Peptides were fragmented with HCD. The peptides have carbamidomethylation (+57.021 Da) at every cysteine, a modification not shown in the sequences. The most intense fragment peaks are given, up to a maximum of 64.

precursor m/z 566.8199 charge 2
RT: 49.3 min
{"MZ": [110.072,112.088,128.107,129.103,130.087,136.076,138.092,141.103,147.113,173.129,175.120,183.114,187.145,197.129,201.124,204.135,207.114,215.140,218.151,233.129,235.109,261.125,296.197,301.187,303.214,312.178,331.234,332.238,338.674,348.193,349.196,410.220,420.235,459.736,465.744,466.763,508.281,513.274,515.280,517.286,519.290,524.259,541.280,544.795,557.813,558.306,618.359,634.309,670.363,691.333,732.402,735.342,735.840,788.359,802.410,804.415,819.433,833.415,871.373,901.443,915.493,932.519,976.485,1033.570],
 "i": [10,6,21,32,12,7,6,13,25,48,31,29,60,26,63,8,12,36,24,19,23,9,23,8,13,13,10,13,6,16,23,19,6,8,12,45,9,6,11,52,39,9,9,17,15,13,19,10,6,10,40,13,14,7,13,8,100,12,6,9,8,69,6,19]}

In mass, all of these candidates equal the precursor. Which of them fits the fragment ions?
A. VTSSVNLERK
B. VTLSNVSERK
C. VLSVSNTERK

B, VTLSNVSERK.

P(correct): 99%
Assigned peaks: 147.11 -> y1+ | 303.21 -> y2+ | 519.29 -> y4+ | 618.36 -> y5+ | 732.40 -> y6+ | 819.43 -> y7+ | 410.22 -> y7++ | 932.52 -> y8+ | 466.76 -> y8++ | 1033.57 -> y9+ | 517.29 -> y9++ | 201.12 -> b2+ | 515.28 -> b5+ | 129.10 -> y1-H2O+ | 130.09 -> y1-NH3+ | 802.41 -> y7-NH3+ | 915.49 -> y8-NH3+ | 508.28 -> y9-H2O++ | 183.11 -> b2-H2O+ | 296.20 -> b3-H2O+ | 173.13 -> a2+ | 557.81 -> precursor-H2O++ | 558.31 -> precursor-NH3++ | 187.15 -> int(TL-CO) | 197.13 -> int(TL-H2O) | 215.14 -> int(TL) | 112.09 -> imm R-NH3